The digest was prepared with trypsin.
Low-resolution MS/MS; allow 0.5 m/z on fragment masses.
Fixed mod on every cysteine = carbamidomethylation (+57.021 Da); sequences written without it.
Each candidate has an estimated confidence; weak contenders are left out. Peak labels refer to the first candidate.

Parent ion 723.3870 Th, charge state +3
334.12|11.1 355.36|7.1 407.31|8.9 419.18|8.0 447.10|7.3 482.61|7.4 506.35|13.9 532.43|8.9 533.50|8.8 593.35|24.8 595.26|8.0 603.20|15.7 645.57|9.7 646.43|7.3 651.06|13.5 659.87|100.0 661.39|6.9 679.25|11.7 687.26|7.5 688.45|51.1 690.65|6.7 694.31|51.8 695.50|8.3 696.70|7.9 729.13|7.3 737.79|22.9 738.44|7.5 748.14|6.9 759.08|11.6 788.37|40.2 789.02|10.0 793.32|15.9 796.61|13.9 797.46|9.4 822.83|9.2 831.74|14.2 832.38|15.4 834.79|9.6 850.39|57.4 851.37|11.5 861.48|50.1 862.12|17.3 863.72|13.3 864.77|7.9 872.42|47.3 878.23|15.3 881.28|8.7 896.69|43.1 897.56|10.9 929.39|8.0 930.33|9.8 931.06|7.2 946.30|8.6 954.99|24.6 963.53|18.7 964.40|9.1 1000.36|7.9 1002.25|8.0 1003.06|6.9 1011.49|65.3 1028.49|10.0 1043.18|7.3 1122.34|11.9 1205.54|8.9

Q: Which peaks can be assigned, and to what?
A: 659.87 is b11^2, 1011.49 is b18^2, 850.39 is y8, 694.31 is y6, 688.45 is b12^2, 861.48 is y15^2, 872.42 is b16-H2O^2, 788.37 is b14^2, 593.35 is y5, 954.99 is b17^2, 737.79 is b13^2, 963.53 is y9, 793.32 is y7, 603.20 is b10^2, 831.74 is b15^2, 506.35 is y4, 851.37 is y8 iso1, 334.12 is b3, 930.33 is b8, 822.83 is b15-H2O^2, 964.40 is y9 iso1, 407.31 is y3, 1205.54 is b10, 881.28 is b16^2, 695.50 is y6 iso1, 482.61 is y9^2, 447.10 is b4, 661.39 is y17^3

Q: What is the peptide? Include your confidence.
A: DAM[Oxidation]IPEKEFQLGVTSVFIK
Confidence in the match: 99%

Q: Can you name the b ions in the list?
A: b3, b4, b8, b10, b11, b12, b13, b14, b15, b16, b17 and b18.

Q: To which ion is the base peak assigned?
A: m/z 659.87 = b11^2; the first 11 residues (DAMIPEKEFQL), charge 2+.